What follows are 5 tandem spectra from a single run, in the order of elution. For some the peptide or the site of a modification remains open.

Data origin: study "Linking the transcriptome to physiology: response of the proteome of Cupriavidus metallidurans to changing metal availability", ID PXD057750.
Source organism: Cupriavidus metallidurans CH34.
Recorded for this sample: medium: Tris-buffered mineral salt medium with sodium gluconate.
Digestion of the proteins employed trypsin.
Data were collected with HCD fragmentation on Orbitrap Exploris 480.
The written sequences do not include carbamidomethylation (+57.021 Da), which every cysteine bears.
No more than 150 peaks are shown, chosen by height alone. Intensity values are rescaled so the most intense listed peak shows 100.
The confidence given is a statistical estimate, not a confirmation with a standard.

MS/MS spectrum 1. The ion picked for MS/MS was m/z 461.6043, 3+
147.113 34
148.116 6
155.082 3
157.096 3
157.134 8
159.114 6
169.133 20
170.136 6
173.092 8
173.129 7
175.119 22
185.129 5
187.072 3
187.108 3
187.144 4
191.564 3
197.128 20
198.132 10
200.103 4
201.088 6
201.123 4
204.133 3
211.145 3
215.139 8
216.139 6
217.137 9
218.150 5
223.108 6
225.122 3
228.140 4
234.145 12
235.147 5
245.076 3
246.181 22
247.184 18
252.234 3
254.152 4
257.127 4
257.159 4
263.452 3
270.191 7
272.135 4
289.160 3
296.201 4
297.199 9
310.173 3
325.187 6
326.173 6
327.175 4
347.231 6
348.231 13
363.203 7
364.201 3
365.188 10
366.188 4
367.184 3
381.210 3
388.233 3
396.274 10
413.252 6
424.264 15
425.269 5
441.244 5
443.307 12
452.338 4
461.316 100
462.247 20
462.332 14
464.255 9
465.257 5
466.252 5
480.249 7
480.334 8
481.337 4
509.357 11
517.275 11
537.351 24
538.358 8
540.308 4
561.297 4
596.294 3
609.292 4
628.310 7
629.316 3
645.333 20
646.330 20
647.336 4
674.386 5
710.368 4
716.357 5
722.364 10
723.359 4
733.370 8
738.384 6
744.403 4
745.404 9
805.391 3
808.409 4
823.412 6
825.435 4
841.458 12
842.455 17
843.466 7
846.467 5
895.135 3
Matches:
1) RAPVLLQEETVK | leaning
Fragment assignments:
147.113  y1
148.116  y1 isotope
246.181  y2
297.199  a3
347.231  y3
367.184  y6++
396.274  a4
424.264  b4
425.269  b4 isotope
509.357  a5
537.351  b5
538.358  b5 isotope
716.357  y6-NH3
733.370  y6
846.467  y7

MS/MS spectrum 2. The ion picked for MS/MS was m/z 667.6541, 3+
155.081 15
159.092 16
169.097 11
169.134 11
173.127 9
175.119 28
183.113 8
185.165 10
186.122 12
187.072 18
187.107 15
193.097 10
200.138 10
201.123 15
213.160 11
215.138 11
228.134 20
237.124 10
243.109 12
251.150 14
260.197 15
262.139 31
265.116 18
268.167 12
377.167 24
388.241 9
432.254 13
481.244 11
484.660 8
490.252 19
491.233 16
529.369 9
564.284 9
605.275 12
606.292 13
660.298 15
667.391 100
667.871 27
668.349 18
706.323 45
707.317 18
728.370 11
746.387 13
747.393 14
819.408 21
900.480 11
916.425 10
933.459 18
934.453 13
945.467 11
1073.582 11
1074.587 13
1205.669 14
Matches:
1) AAGYDVTYVQNITDIDDK | fairly confident
Modifications: none
Protein: Cysteine--tRNA ligase (cysS, Q1LPF5)
Fragment assignments:
262.139  y2
377.167  y3
490.252  y4
605.275  y5
660.298  b7-H2O
706.323  y6
819.408  y7
916.425  y8-NH3
933.459  y8

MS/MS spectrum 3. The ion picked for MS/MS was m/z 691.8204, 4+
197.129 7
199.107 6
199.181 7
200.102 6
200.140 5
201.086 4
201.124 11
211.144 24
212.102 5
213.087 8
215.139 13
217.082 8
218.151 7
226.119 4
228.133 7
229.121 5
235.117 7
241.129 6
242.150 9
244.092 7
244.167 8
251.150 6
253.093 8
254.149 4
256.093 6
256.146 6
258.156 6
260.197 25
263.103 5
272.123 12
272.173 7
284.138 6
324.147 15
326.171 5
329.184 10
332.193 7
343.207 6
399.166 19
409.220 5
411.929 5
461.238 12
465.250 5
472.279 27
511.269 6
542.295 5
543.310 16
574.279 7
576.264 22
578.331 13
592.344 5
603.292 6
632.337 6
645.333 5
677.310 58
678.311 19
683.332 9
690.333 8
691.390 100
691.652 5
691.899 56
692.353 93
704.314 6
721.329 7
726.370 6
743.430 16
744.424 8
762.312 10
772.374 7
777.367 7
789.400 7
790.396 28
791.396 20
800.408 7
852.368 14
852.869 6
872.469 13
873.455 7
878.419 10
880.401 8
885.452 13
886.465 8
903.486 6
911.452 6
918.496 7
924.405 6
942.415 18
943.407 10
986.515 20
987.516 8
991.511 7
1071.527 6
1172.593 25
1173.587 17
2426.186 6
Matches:
1) WHM[Oxidation]DKDIPWDTFDASLLTDDQAK | fairly confident
Modifications: oxidation on M3
Protein: Ferritin-like domain-containing protein (Rmet_0077, Q1LSB3)
Fragment assignments:
200.140  y2-H2O
201.124  y2-NH3
218.151  y2
324.147  b2
326.171  internal DIP
329.184  y3-NH3
399.166  internal PWD
461.238  y4
574.279  y20++++
576.264  y5
677.310  y6
678.311  y6 isotope
762.312  internal PWDTFD
790.396  y7
791.396  y7 isotope
852.368  b13++
852.869  b13++ isotope
878.419  b7-CH4SO
903.486  y8
924.405  b7-H2O
942.415  b7

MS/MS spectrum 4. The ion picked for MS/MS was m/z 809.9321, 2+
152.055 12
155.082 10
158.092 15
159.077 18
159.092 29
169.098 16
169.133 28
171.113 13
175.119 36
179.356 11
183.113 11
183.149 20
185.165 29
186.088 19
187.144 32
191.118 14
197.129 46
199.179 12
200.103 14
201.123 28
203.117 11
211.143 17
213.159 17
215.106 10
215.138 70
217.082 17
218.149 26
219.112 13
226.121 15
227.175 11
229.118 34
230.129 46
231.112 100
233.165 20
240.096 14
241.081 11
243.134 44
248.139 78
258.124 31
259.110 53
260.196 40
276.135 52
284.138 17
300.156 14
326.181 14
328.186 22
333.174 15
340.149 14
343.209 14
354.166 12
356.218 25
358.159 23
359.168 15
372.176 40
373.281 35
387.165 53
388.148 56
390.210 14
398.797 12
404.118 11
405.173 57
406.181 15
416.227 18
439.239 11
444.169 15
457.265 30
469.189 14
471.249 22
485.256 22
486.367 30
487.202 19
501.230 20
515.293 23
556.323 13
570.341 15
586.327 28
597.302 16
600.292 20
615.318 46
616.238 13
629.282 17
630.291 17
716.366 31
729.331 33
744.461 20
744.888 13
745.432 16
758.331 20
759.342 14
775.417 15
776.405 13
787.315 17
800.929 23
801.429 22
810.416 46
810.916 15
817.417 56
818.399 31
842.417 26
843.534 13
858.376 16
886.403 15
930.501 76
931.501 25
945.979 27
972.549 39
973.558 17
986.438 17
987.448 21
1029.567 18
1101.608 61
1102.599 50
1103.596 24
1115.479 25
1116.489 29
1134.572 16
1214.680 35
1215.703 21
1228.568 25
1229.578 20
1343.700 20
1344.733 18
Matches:
1) QFEIEEVEELLLK | confident
Modifications: none
Protein: DNA topoisomerase (topB, Q1LHD5)
Fragment assignments:
248.139  a2
258.124  b2-H2O
259.110  b2-NH3
260.196  y2
276.135  b2
340.149  internal EEV-H2O
354.166  internal EIE-H2O
356.218  internal ELL
358.159  internal EEV
372.176  internal EIE
373.281  y3
387.165  b3-H2O
388.148  b3-NH3
405.173  b3
406.181  b3 isotope
471.249  internal IEEV
486.367  y4
487.202  internal EEVE
501.230  b4-NH3
629.282  b5-H2O
744.461  y6
758.331  b6-H2O
800.929  prec-H2O++
801.429  prec-H2O++ isotope
843.534  y7
858.376  b7-NH3
972.549  y8
973.558  y8 isotope
986.438  b8-H2O
987.448  b8-NH3
1101.608  y9
1115.479  b9-H2O
1116.489  b9-NH3
1214.680  y10
1228.568  b10-H2O
1229.578  b10-H2O isotope

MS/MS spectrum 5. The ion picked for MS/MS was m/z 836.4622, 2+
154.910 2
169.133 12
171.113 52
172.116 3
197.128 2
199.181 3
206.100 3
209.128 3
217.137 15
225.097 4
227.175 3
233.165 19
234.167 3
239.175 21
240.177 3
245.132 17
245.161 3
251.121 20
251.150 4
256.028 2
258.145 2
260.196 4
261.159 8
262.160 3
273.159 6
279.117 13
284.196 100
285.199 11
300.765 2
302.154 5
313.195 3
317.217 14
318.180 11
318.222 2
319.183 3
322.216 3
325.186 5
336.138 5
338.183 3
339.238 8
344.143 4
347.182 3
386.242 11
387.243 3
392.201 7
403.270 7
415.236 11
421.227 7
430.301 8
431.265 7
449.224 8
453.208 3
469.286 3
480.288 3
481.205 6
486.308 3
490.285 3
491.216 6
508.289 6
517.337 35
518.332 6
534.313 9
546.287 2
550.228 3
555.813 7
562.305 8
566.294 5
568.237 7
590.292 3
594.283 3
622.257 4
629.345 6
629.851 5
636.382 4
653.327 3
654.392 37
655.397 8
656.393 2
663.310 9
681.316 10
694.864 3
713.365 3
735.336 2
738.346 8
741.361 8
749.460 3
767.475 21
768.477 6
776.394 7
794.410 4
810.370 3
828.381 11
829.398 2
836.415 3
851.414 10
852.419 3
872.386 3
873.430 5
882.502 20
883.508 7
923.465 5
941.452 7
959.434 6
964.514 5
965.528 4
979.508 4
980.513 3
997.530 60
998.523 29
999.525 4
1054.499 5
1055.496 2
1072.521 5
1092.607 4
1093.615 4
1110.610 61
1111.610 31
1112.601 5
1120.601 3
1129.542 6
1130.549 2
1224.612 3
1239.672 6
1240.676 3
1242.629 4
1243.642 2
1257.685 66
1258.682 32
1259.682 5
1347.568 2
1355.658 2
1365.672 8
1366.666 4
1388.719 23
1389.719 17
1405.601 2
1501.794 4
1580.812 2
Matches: unknown